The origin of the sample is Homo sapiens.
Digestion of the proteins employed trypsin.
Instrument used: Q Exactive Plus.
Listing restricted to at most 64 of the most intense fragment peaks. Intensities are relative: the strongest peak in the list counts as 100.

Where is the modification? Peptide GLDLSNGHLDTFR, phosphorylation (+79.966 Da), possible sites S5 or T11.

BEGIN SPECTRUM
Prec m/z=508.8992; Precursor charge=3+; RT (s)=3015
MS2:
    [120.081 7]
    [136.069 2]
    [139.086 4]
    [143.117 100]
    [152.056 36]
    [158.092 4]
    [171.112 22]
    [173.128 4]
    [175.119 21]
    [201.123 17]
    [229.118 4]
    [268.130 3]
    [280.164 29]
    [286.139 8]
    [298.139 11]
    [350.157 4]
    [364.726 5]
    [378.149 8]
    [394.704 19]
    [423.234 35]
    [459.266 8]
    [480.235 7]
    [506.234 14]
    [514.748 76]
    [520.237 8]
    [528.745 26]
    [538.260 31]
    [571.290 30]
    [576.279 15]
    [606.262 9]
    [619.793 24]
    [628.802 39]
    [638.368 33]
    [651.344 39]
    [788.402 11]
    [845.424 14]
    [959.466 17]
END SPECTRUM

With the modification at S5, the peptide reads GLDLS[Phospho]NGHLDTFR. y3 at 423.234, y4 at 538.260 and y5 at 651.344 will fit S5 but will not fit T11.

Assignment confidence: 99%
Ions assigned: 120.081 immonium F, 143.117 a2, 158.092 y1-NH3, 171.112 b2, 175.119 y1, 201.123 LD-CO internal, 229.118 LD internal, 268.130 b3-H2O, 286.139 b3, 394.704 y6^2+, 423.234 y3, 480.235 y8^2+, 514.748 y9-H3PO4^2+, 538.260 y4, 571.290 y10-H3PO4^2+, 628.802 y11-H3PO4^2+, 651.344 y5, 788.402 y6, 845.424 y7, 959.466 y8